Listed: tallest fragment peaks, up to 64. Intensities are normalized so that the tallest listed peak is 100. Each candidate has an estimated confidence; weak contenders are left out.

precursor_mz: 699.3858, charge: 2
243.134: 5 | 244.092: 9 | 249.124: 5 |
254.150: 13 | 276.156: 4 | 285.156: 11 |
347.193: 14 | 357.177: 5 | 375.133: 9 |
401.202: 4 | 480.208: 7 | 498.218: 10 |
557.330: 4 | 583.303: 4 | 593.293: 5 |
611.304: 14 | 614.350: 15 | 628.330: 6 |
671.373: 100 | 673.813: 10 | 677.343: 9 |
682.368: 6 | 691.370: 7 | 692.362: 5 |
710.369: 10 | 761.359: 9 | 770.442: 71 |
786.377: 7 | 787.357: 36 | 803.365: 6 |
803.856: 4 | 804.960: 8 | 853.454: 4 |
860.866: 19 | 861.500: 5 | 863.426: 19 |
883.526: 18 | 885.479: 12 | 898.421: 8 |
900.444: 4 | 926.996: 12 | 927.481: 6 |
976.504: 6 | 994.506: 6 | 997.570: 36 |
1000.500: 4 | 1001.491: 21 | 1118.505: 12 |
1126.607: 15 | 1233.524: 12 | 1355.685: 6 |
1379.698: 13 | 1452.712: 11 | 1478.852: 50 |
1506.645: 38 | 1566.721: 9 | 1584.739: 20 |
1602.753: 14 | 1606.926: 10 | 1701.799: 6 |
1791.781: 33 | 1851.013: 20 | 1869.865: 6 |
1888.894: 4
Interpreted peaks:
- 276.156: y2
- 347.193: y3
- 557.330: y5
- 614.350: y6
- 671.373: y7
- 770.442: y8
- 883.526: y9
- 997.570: y10
- 1126.607: y11
- 401.202: b4
- 628.330: b6
- 254.150: b3-H2O
- 498.218: b5-NH3
- 611.304: b6-NH3
- 710.369: b7-NH3
- 357.177: LEN internal
Likeliest peptide: GTLENLVGGPIAEK
Conf.: almost certain, 99%
PTMs: none | Theoretical neutral mass: 1396.7562 Da | Explained intensity: 38% | Bonds covered: 9 of 13 | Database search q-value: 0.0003 | Residues whose order the peaks leave open: G1-L3, P10-I11, E13-K14

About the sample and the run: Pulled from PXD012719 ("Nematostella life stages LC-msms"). Origin (species): Nematostella vectensis. Digestion enzyme: trypsin. The mass spectrometer used for acquisition was Q Exactive. Processing: isotope clusters collapsed and converted to charge 1; other peaks left as measured.